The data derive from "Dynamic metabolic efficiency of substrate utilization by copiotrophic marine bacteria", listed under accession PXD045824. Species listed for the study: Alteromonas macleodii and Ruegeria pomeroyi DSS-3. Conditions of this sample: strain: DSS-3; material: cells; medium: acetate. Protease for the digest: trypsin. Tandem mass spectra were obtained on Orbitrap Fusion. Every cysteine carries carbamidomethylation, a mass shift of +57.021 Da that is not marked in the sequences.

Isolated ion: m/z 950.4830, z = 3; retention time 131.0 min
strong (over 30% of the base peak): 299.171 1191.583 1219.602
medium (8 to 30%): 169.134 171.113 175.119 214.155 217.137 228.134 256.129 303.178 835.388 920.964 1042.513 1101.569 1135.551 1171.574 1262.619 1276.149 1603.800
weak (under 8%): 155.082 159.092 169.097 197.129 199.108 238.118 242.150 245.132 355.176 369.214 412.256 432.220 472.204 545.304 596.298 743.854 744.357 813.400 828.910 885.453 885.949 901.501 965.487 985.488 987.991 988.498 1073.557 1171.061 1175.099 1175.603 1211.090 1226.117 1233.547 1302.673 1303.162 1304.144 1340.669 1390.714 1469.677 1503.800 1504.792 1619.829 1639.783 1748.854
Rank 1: AVQLPAWNEALGLPRPWDQQWSMR
Confidence: secure
Not ruled out: nothing close
Theoretical neutral mass: 2848.4231 Da | Precursor error: +1.4 ppm | Bonds covered: 14 of 23 | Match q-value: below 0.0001 | Protein: Methylmalonyl-CoA mutase (SPO0368, Q5LXF8) | Position in protein: 305-328 | Taxon: Ruegeria pomeroyi | Precursor neutral mass: 2848.427 Da
Fragment annotation:
159.092 imm(W)
169.097 int. PA
171.113 b2
175.119 y1
214.155 int. QL-CO
228.134 int. VQ
242.150 int. QL
299.171 b3
355.176 int. PAW
412.256 b4
743.854 y11^2
744.357 y11^2 13C
828.910 y13^2
835.388 y6
885.453 y14^2
885.949 y14^2 13C
920.964 y15^2
985.488 y16^2
1042.513 y17^2
1135.551 y18^2
1171.061 y19^2
1211.090 y20-NH3^2
1219.602 y20^2
1233.547 y9
1276.149 y21^2
1469.677 y11-NH3
1639.783 y13-NH3